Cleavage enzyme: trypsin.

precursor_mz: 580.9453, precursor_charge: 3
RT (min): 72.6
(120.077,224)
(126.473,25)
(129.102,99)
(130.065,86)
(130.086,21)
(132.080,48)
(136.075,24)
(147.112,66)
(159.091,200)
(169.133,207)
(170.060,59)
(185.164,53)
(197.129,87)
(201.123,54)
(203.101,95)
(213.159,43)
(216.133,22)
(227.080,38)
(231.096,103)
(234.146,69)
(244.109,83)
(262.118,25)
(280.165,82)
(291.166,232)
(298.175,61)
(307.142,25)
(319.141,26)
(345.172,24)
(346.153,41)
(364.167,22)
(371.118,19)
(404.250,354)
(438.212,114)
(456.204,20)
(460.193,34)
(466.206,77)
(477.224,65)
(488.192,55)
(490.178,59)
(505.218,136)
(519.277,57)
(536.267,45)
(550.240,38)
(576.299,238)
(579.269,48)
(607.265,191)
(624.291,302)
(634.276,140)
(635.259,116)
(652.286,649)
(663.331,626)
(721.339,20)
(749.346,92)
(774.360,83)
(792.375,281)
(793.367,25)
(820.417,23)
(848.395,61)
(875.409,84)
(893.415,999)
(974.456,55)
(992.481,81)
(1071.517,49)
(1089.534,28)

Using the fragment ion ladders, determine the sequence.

The precursor ion at m/z 580.9453 carries charge 3+, so its neutral mass is 1739.814 Da.

The y-ion series, read from the C-terminus, with a start of 19.018 (water plus a proton):
y1 147.112: +128.094 = K
y2 234.146: +87.034 = S
y3 291.166: +57.020 = G
y4 404.250: +113.084 = L/I
y5 519.277: +115.027 = D
y6 576.299: +57.022 = G
y7 663.331: +87.032 = S
y8 792.375: +129.044 = E
y9 893.415: +101.040 = T
y10 992.481: +99.066 = V
y11 1089.534: +97.053 = P
The gap from the last y ion to the whole peptide (MH+) is 651.29, which corresponds to a gap, left open

b series | from N-terminus | start H+ (1.007):
b2 244.109: +243.102 = tentatively D + Q, or E + N, or G + W, order unknown
b(n) 505.218: +261.109 = tentatively F + N, order unknown
b(n) 652.286: +147.068 = F
b(n) 749.346: +97.060 = P
b(n) 848.395: +99.049 = V

The steps fix {243.102}{261.109}FPVTESGDLGSK, where a mass stands for residues that they leave open. L = Leu or Ile.

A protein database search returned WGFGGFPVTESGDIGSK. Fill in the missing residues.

WG accounts for the 243.102 gap (calc. 243.101).
FGG accounts for the 261.109 gap (calc. 261.111).
Calculated mass 1739.816 Da; observed 1739.814 Da.

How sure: 99%
Peak assignments: 129.102 y1-H2O, 130.086 y1-NH3, 147.112 y1, 159.091 immonium W, 169.133 internal-PV-CO, 197.129 internal-PV, 201.123 internal-VT, 203.101 internal-TE-CO, 216.133 y2-H2O, 231.096 internal-TE, 234.146 y2, 244.109 b2, 262.118 internal-GFG, 280.165 internal-PVT-H2O, 291.166 y3, 298.175 internal-PVT, 319.141 internal-GFGG, 404.250 y4, 438.212 y9-H2O++, 477.224 a5, 505.218 b5, 519.277 y5, 536.267 y11-H2O++, 576.299 y6, 624.291 a6, 634.276 b6-H2O, 652.286 b6, 663.331 y7, 749.346 b7, 774.360 y8-H2O, 792.375 y8, 820.417 a8, 848.395 b8, 875.409 y9-H2O, 893.415 y9, 992.481 y10, 1071.517 y11-H2O, 1089.534 y11